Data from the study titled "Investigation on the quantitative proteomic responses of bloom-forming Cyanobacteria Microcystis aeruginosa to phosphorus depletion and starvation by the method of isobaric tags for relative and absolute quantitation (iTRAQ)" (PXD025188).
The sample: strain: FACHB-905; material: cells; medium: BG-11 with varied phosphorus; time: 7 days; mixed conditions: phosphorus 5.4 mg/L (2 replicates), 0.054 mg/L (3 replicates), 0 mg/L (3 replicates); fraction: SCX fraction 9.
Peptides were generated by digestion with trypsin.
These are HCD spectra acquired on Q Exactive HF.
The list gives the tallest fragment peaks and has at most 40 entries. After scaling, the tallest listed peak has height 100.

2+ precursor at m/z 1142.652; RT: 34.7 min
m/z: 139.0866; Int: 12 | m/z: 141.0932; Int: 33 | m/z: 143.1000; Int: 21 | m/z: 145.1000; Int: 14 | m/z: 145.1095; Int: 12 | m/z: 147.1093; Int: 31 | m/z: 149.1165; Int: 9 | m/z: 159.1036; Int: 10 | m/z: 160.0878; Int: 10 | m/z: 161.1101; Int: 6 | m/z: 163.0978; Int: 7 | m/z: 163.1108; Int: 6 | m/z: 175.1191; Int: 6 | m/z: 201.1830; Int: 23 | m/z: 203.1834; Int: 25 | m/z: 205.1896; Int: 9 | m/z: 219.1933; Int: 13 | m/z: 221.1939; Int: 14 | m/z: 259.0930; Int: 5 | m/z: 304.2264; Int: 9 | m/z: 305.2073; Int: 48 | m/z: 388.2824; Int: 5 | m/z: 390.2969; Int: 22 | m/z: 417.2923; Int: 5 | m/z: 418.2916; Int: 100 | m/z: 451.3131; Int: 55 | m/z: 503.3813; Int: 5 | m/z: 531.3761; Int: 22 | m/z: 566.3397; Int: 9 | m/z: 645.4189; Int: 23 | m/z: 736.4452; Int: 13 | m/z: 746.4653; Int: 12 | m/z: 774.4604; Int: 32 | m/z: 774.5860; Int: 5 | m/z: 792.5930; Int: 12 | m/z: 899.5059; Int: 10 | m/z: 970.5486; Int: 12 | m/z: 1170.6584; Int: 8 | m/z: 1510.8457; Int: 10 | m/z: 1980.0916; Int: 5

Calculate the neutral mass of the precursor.
2283.289 Da, from (m/z − 1.00728) × 2.

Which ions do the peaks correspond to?
y1 +K[iTRAQ8plex]	451.3131
y2 +D	566.3397
y4 +GL	736.4452
y5 +Y	899.5059
y6 +A	970.5486
y8 +SL	1170.6584
b1 +[iTRAQ8plex]-I	418.2916
b2 +I	531.3761
b3 +N	645.4189
b4 +E	774.4604
a1	390.2969
a2	503.3813
a4	746.4653

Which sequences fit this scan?
  [iTRAQ8plex]-IINEPTAASLAYGLDK[iTRAQ8plex] 0.99

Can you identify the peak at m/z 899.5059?
It is y5 at m/z 899.5059: the last 5 residues (YGLDK), charge 1+.

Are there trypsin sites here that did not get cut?
Zero.

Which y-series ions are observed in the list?
y1, y2, y4, y5, y6 and y8.

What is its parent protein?
Chaperone protein DnaK (dnaK, B0JTZ6), residues 168 to 183.